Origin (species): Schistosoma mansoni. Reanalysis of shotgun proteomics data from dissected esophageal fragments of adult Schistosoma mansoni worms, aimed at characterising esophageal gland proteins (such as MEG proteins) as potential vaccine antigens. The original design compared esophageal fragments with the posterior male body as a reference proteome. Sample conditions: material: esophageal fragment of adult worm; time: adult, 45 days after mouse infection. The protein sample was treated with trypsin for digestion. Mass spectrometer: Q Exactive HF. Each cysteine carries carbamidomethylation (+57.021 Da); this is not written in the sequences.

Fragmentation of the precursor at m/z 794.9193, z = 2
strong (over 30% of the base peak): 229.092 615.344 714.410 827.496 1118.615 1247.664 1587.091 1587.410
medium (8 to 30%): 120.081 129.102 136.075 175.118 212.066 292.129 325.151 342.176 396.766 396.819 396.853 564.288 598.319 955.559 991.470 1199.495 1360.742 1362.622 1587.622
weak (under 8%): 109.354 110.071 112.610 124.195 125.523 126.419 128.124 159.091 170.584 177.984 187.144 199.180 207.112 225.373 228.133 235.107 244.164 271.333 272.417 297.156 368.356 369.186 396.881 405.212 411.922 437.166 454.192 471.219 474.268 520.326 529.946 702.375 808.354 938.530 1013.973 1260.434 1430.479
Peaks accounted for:
175.118 → y1 +R
405.212 → y3 +TE
615.344 → y5 +PI
714.410 → y6 +V
827.496 → y7 +L
955.559 → y8 +Q
1118.615 → y9 +Y
1247.664 → y10 +E
1360.742 → y11 +L
229.092 → b2 +NN
342.176 → b3 +L
471.219 → b4 +E
598.319 → y5-NH3
938.530 → y8-NH3
212.066 → b2-NH3
325.151 → b3-NH3
454.192 → b4-NH3
228.133 → int. NL
292.129 → int. YQ
136.075 → immonium Y
Interpretation: NNLEYQLVPITER
How sure: confident, 99%
Modifications: none; Molecular formula: C70H113N19O23; Monoisotopic mass: 1587.8257 Da; Matched intensity: 63%; From protein: Alpha-mannosidase (A0A3Q0KLW3); Species: Schistosoma mansoni; Precursor neutral mass: 1587.824 Da; Order not fixed by the main ion series: P9-I10, T11-E12